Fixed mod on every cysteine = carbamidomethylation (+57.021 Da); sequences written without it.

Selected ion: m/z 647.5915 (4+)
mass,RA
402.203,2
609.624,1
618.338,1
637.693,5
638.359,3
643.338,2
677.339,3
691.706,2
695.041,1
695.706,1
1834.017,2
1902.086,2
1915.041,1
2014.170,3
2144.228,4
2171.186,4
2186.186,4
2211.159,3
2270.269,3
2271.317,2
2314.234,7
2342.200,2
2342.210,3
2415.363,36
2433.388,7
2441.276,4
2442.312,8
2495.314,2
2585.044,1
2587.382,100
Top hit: unknown
Measured neutral mass: 2586.337 Da

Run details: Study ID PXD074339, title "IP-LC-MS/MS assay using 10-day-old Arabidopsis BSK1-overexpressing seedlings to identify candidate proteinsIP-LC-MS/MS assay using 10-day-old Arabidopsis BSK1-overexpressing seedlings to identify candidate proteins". The sample material stems from Arabidopsis thaliana. Sample conditions: material: seedlings; time: 10 days; extract: anti-GFP immunoprecipitation. Proteins were subjected to digestion with trypsin. The instrument was timsTOF Pro, and the fragmentation method was CID.